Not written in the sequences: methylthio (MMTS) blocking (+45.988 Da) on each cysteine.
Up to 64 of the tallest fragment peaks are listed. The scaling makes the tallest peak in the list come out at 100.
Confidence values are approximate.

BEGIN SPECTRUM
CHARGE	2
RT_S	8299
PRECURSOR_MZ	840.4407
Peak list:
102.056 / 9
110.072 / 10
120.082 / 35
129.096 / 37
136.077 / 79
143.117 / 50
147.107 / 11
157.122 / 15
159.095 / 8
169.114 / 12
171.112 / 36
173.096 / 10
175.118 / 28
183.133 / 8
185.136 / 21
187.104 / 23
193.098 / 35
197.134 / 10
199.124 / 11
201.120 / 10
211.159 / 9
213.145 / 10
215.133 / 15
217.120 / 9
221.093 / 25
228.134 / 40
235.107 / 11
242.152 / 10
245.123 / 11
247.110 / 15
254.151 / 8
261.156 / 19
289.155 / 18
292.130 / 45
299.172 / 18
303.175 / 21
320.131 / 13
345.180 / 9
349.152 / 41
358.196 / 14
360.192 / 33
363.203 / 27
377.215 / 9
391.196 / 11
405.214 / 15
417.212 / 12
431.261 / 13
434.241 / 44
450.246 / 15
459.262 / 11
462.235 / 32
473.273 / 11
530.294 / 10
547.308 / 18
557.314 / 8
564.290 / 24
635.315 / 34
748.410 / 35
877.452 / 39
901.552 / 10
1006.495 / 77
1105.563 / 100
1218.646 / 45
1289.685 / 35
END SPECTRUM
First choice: GIGYAIVEELANFGAR (99%)
Modifications: none | Monoisotopic mass: 1678.8679 Da | Precursor mass error: -0.6 ppm | Intensity explained: 63% | Bonds covered: 12 of 15 | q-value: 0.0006 | Measured neutral mass: 1678.867 Da
What each peak is:
175.12 y1
303.18 y3
450.25 y4
564.29 y5
748.41 y7
877.45 y8
1006.50 y9
1105.56 y10
1218.65 y11
1289.69 y12
171.11 b2
228.13 b3
391.20 b4
462.24 b5
557.31 b6-H2O
143.12 a2
363.20 a4
434.24 a5
193.10 int(GY-CO)
221.09 int(GY)
235.11 int(YA)
292.13 int(GYA)
299.17 int(LAN)
405.21 int(IGYA)
102.06 imm E
120.08 imm F
136.08 imm Y

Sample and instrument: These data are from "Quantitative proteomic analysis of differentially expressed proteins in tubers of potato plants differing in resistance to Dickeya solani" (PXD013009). Species of origin: Solanum tuberosum. Sample conditions: material: tuber tissue. The peptides result from digestion with trypsin. These spectra were measured on Q Exactive.